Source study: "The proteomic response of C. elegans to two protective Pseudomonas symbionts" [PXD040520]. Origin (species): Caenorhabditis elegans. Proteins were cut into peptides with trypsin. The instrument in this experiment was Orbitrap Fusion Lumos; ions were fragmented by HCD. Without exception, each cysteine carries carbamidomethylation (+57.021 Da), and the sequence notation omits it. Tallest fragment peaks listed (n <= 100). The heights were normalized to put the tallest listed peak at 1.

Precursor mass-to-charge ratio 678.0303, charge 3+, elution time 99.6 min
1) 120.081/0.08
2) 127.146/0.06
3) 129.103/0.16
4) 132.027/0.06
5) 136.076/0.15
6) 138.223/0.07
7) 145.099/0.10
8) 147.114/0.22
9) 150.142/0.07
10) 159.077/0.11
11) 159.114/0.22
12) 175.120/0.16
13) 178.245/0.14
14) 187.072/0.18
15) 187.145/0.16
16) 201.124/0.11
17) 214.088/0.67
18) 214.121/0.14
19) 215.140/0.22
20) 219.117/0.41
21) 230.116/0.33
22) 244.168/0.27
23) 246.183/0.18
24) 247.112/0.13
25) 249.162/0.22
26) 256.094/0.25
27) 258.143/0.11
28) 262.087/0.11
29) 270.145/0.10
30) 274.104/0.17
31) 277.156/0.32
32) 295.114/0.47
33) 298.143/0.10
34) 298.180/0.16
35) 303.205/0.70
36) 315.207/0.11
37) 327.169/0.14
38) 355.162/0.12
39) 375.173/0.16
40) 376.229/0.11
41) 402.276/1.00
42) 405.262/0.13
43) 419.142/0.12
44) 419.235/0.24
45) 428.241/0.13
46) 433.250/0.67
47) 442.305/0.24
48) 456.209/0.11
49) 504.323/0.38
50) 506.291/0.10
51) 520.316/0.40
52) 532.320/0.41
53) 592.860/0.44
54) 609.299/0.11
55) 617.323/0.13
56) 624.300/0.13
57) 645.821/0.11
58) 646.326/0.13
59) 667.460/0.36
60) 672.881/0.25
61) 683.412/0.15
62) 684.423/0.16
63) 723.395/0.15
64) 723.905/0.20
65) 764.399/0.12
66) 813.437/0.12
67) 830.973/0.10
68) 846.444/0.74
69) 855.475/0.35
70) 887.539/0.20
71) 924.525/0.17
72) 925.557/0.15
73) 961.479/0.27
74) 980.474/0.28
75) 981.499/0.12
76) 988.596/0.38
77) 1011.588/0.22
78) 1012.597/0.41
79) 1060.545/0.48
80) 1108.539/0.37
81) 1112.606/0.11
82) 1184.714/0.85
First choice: GESVTLTCPVTGYPKPVVK
Confidence: 99%
Modified residues: only the fixed ones; Precursor mass error: -1.0 ppm; Matched intensity: 25%; Bond coverage: 11 of 18; From protein: Zwei Ig domain protein zig-1 (zig-1, G5EGI7); Measured neutral mass: 2031.069 Da; Residues whose order the peaks leave open: G1-E2, V4-L6, P9-V10, G12-Y13, P14-K15, P16-V17
Peak labels:
y1-H2O	129.10
imm Y	136.08
y1	147.11
a2	159.08
b2	187.07
y2	246.18
b3-H2O	256.09
b3	274.10
int. PVT	298.18
b4-H2O	355.16
int. LTC	375.17
y4	442.31
b5-H2O	456.21
y11++	592.86
y6	667.46
y12++	672.88
y13++	723.40
y8	887.54
y9	988.60
y11	1184.71